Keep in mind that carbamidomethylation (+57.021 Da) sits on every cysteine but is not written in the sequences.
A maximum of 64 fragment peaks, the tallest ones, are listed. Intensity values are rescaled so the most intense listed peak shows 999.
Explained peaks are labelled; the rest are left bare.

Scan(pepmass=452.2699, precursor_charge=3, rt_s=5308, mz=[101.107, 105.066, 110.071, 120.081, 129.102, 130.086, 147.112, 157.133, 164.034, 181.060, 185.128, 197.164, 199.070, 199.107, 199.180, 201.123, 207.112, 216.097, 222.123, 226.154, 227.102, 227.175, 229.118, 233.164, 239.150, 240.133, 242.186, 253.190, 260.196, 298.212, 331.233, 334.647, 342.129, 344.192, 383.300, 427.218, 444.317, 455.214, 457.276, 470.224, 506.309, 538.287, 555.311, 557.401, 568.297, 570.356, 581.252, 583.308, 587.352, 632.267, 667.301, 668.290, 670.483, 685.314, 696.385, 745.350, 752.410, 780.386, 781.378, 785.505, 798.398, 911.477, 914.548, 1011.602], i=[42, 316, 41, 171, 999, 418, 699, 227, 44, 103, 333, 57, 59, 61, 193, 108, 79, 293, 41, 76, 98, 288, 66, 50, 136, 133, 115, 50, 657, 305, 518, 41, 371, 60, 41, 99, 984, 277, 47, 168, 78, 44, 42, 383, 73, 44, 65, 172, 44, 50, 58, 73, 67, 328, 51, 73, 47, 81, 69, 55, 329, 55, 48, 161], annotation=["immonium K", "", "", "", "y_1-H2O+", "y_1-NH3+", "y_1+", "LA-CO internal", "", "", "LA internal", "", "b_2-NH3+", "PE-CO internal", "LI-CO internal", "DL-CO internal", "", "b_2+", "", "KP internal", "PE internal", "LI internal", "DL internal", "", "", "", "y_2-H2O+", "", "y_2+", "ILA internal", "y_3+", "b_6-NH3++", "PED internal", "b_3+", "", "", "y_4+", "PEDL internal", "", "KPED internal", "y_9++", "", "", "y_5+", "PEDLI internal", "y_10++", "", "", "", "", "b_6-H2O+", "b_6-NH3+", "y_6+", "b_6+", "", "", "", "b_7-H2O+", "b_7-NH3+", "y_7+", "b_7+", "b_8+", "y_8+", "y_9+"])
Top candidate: SQKPEDLILALK [0.99]
Elemental formula: C61H107N15O19
Precursor error: +0.8 ppm
Share of listed intensity explained: 82%
Bonds covered: 10 of 11
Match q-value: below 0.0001
Protein match: Vitellogenin (MEDL_8662, A0A8S3QDI8)
Protein positions: 587-598
Taxon: Mytilus edulis
Precursor neutral mass: 1353.788 Da
Residues the ladder does not order: S1-Q2

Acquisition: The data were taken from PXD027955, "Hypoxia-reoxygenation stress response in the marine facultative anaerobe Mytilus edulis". The analysed material came from Mytilus edulis. Recorded for this sample: material: digestive gland mitochondria; extract: phosphoprotein enrichment; treatment: hypoxia-reoxygenation (10 min anoxia, 15 min reoxygenation). Enzyme: trypsin. Acquisition was done on Q Exactive.